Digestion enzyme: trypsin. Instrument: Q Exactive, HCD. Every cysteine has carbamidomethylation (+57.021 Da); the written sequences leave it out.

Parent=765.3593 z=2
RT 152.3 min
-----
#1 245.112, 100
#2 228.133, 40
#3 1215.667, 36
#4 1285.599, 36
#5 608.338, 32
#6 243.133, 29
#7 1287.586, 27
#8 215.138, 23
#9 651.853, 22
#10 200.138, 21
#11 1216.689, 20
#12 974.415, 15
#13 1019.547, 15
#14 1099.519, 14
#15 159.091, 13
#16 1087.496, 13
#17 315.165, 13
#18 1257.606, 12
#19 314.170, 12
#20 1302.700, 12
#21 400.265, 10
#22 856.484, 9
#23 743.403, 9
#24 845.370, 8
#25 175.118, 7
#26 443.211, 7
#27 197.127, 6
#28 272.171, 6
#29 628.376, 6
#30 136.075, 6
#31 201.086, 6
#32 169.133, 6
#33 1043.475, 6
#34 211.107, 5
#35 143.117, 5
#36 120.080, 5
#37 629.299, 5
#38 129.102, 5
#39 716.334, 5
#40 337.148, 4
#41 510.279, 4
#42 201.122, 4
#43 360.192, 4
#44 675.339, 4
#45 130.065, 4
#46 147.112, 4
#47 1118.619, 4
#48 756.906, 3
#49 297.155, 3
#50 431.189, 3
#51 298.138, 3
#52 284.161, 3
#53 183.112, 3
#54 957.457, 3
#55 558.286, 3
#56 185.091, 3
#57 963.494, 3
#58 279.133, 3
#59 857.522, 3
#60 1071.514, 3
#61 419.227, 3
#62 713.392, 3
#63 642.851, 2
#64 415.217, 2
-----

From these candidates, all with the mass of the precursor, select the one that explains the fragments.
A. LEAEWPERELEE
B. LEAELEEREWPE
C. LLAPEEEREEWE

Pick B, LEAELEEREWPE.

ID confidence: high, 99%
What each peak is: [(159.091, "immonium W"), (201.086, "internal-EA"), (215.138, "a(2)"), (243.133, "b(2)"), (245.112, "y(2)"), (314.170, "b(3)"), (415.217, "a(4)"), (431.189, "y(3)"), (443.211, "b(4)"), (716.334, "y(5)"), (845.370, "y(6)"), (974.415, "y(7)"), (1087.496, "y(8)"), (1099.519, "b(9)"), (1257.606, "a(10)"), (1285.599, "b(10)"), (1287.586, "y(10)")]